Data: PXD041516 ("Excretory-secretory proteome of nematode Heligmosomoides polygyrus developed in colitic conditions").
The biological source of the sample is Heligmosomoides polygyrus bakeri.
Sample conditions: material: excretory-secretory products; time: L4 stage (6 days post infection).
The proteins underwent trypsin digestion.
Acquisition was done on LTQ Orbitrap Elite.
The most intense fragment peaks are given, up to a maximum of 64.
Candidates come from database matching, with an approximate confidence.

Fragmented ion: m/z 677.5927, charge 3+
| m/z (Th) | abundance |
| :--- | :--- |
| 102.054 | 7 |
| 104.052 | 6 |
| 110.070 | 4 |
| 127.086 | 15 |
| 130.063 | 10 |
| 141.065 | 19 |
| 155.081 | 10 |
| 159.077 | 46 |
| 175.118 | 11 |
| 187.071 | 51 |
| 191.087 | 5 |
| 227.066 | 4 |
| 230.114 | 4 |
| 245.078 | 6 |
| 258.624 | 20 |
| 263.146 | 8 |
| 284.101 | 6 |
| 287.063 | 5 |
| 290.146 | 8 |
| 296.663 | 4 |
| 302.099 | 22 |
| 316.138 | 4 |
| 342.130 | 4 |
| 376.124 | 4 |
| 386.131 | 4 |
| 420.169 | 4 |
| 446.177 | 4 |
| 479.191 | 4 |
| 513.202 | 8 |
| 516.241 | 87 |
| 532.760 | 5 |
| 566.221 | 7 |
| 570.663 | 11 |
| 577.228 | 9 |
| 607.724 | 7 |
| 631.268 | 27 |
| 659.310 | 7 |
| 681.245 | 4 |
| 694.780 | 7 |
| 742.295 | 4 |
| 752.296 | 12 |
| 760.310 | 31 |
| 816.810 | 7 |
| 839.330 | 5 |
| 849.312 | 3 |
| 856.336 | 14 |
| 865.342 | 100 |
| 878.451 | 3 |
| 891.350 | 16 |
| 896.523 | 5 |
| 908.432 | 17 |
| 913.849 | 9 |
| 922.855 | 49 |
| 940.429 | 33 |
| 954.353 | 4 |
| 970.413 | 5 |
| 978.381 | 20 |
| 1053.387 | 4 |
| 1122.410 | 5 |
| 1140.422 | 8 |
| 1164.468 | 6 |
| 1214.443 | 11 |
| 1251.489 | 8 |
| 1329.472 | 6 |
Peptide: GEDPEDHSWSMEDPEDR 0.99
Mods: none | Calculated mass: 2029.7596 Da | Explained intensity: 73% | Protein match: Secreted protein (HPBE_LOCUS10656, A0A183FRZ5)
Annotation: 102.054 (Imm-E); 104.052 (Imm-M); 110.070 (Imm-H); 159.077 (a2); 175.118 (y1); 187.071 (b2); 227.066 (int. ED-H2O); 245.078 (int. ED); 258.624 (y4(2+)); 290.146 (y2); 302.099 (b3); 316.138 (y5(2+)); 342.130 (int. EDP); 446.177 (y7(2+)); 479.191 (int. PEDH); 516.241 (y4); 566.221 (int. PEDHS); 577.228 (y14(3+)); 631.268 (y5); 694.780 (y11(2+)); 742.295 (y6-H2O); 752.296 (y12(2+)); 760.310 (y6); 816.810 (y13(2+)); 856.336 (y14-H2O(2+)); 865.342 (y14(2+)); 891.350 (y7); 913.849 (y15-H2O(2+)); 922.855 (y15(2+)); 978.381 (y8); 1053.387 (b9); 1122.410 (b10-H2O); 1140.422 (b10); 1164.468 (y9); 1251.489 (y10)